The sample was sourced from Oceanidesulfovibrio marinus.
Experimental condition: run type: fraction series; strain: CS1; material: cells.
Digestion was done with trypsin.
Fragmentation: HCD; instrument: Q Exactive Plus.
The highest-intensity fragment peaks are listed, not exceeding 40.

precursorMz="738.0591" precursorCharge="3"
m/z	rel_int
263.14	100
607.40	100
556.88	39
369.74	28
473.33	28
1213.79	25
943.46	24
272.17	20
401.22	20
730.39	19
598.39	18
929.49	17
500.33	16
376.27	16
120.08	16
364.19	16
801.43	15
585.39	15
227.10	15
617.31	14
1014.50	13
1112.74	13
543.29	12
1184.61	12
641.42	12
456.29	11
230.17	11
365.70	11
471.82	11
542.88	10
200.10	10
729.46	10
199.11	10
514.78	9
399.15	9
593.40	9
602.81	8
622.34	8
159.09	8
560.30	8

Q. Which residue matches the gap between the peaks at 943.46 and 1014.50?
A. The spacing of 71.04 matches alanine (A), whose residue mass is 71.04.

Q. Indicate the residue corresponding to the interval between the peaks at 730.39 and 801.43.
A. Spacing 71.04 -> alanine (A), residue mass 71.04.

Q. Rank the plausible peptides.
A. (tmt)-ADNSLAQVGLAGWEDALPR
Confidence: very strong

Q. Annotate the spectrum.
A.
m/z 272.17: y2+ +PR
m/z 456.29: y4+ +AL
m/z 943.46: y8+
m/z 1014.50: y9+ +A
m/z 1184.61: y11+ +GL
m/z 617.31: b4+
m/z 730.39: b5+ +L
m/z 801.43: b6+ +A
m/z 929.49: b7+ +Q
m/z 159.09: imm. W
m/z 230.17: whole tag

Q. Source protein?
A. Glycine betaine/L-proline ABC transporter ATP-binding protein (DQK91_00750, A0A6P1ZPP9), residues 144 to 162.

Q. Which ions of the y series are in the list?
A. y2, y4, y8, y9 and y11.